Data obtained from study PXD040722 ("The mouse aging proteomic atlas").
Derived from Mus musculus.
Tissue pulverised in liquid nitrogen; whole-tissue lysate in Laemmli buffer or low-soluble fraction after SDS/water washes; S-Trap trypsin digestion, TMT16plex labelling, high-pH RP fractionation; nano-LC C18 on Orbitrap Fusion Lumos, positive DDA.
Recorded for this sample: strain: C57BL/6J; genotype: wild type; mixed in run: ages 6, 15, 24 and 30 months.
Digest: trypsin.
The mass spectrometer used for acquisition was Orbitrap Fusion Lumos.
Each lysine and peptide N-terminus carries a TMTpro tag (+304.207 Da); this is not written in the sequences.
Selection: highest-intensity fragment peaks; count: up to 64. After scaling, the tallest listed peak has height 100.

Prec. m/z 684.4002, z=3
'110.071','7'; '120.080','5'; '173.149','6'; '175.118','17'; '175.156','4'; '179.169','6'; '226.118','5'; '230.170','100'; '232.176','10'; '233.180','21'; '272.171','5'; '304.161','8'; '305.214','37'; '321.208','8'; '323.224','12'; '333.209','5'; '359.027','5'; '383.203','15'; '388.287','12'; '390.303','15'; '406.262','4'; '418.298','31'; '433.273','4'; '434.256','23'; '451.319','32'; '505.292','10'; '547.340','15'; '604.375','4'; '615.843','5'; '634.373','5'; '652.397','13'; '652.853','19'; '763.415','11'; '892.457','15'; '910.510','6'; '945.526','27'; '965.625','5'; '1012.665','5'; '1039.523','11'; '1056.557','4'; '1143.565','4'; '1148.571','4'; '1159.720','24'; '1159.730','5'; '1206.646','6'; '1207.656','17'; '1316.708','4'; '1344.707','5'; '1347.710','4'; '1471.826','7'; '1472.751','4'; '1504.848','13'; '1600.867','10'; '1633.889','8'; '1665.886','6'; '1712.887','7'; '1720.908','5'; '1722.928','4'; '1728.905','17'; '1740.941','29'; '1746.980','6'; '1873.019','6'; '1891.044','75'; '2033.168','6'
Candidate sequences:
#1 IESEEFKEK: almost certain, 99%
Monoisotopic mass: 2050.1768 Da
Precursor error: +1.0 ppm
Protein: BolA-like protein 3 (Bola3, Q8CEI1)
Neutral mass: 2050.179 Da
Order not shown by the fragments: none
Annotated peaks:
451.319 → y1
1012.665 → y3
1159.730 → y4
1504.848 → y7
1633.889 → y8
418.298 → b1
547.340 → b2
634.373 → b3
763.415 → b4
892.457 → b5
1039.523 → b6
1471.826 → b7
1600.867 → b8
390.303 → a1
120.080 → immonium F
305.214 → tag ion